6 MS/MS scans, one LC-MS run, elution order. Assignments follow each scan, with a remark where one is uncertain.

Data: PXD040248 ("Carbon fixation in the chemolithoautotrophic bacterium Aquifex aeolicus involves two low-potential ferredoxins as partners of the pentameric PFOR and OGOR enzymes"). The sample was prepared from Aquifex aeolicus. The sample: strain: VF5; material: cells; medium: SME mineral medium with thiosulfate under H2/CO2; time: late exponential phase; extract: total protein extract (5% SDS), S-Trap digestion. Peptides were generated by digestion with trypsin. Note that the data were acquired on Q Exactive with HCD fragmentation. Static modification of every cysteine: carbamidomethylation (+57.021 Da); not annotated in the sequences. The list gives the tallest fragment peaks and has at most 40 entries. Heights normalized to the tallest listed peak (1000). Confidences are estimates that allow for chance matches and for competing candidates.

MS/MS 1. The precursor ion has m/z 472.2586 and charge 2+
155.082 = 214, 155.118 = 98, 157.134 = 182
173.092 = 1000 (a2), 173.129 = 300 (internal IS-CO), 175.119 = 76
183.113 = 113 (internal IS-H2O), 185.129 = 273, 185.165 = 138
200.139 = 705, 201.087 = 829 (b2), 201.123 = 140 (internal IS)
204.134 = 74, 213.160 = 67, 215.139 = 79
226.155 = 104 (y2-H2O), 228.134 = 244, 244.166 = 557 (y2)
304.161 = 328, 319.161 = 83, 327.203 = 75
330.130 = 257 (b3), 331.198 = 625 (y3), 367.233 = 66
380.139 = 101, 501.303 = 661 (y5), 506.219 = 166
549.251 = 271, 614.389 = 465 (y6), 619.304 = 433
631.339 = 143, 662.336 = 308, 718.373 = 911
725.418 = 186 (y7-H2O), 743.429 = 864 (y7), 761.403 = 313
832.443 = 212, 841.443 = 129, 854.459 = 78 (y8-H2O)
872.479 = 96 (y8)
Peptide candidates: {"AEELGISPK": 0.99}
Looks chimeric with: NIVLSDER, charge 2, m/z 473.25; its peaks: y1 175.119, b2 228.134, y2 304.161, b3 327.203, y4 506.219, y5 619.304, y6 718.373

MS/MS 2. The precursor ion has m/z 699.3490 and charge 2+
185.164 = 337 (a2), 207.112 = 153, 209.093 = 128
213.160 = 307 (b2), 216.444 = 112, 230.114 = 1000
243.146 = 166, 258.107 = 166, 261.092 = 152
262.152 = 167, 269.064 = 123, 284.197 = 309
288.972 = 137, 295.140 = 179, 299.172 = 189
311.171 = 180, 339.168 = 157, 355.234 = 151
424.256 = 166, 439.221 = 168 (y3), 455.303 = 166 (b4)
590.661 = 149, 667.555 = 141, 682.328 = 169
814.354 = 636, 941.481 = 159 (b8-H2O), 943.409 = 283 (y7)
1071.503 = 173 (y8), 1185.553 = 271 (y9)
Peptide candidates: {"VLNKEPYDYEK": 0.99}

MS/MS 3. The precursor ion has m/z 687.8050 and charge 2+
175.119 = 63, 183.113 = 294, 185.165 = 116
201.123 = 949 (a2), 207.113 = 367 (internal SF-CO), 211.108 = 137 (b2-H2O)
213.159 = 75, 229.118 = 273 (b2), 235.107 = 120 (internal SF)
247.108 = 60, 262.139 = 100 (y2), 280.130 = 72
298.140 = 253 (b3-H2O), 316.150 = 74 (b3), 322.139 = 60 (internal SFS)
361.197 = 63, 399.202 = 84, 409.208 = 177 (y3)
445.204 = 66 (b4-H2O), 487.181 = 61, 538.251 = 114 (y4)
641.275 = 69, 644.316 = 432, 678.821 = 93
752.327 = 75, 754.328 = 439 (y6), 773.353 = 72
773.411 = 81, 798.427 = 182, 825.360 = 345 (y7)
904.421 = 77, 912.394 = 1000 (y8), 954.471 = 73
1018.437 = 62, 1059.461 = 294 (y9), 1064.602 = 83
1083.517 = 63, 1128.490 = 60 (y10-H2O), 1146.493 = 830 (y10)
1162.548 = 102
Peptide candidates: {"EVSFSASEEFDK": 0.99}

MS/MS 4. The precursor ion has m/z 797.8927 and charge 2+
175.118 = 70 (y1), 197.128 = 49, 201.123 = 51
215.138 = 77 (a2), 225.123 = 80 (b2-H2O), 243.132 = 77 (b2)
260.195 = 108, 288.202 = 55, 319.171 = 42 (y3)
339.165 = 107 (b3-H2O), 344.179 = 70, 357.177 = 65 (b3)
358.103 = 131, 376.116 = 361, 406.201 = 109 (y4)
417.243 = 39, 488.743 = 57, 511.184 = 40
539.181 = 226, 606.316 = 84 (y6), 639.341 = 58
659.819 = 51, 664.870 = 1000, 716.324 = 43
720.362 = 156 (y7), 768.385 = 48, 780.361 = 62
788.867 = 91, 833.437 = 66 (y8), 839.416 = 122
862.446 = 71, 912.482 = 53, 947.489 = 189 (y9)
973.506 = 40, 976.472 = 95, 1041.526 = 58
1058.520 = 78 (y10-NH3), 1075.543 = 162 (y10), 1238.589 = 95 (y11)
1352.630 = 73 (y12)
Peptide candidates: {"ELNYQNLNSISSGR": 0.99}

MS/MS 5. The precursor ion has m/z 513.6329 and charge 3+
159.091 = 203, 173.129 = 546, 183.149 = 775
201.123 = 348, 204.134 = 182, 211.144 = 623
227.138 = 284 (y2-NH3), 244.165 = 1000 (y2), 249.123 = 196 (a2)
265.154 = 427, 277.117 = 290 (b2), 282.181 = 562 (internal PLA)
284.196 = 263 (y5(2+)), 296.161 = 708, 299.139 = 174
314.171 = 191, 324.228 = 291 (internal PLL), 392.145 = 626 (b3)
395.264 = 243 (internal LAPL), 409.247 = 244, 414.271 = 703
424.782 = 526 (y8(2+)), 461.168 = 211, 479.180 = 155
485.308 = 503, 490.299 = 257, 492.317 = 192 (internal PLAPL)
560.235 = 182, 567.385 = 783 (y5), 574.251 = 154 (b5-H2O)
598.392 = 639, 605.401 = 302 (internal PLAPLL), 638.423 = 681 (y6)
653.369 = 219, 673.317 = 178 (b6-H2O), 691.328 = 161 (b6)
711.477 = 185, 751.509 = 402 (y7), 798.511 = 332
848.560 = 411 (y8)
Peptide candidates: {"FEDISVPLAPLLPK": 0.99}

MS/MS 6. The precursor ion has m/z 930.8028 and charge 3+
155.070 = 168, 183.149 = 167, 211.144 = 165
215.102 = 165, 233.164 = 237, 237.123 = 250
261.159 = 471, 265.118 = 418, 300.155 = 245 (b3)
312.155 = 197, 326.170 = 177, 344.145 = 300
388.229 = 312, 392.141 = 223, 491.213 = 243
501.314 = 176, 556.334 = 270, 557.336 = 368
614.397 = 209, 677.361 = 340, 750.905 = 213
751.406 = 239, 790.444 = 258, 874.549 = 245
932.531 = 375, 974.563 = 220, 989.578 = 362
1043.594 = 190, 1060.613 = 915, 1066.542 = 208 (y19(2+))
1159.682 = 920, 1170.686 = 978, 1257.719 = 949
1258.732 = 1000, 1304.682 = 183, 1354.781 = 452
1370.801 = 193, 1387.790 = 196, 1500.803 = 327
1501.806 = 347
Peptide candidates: {"LGEMEVWALEAHGAAYTLQEMLTVK": 0.60}